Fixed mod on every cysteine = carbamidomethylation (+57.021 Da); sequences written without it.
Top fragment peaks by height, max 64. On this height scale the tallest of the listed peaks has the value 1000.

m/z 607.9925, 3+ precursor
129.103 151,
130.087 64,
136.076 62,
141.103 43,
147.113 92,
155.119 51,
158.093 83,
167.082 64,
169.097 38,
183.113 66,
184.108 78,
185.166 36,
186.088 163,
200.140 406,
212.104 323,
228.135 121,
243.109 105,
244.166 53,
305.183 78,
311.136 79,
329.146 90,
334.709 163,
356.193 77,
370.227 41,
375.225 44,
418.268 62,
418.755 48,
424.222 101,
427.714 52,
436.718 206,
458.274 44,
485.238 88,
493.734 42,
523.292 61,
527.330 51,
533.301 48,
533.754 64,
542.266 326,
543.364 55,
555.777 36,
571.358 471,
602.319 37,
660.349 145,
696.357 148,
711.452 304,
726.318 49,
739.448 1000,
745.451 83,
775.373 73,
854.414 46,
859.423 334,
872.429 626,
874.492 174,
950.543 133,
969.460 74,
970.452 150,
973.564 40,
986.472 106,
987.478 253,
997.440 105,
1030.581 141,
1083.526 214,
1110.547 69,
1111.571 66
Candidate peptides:
  SRITLPAPNPDHVGGYK: 0.99
Theoretical neutral mass: 1820.9533 Da | Mass error: +1.3 ppm | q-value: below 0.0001 | Protein: Electrogenic aspartate/glutamate antiporter SLC25A13, mitochondrial (Slc25a13, Q9QXX4) | Organism: Mus musculus
Peak annotations: y1-H2O 129.103, y1-NH3 130.087, imm Y 136.076, PA-CO internal 141.103, y1 147.113, PA internal 169.097, PN-CO internal 184.108, PN internal 212.104, b6++ 334.709, b7++ 370.227, b8++ 418.755, y4 424.222, y8-H2O++ 427.714, y8++ 436.718, b4 458.274, y9++ 493.734, y5 523.292, y10-NH3++ 533.754, y10++ 542.266, a5 543.364, b5 571.358, precursor-NH3+++ 602.319, y6 660.349, a7 711.452, b7 739.448, y7 775.373, y8-H2O 854.414, y8 872.429, b9 950.543, y9 986.472, b10-NH3 1030.581, y10 1083.526

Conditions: In terms of species, the sample is from Mus musculus. Sample conditions: material: primary hepatocytes; genotype: liver-specific Cluh knockout. Enzymatic digestion was performed using trypsin. Fragmentation was carried out by HCD, with Q Exactive as the instrument.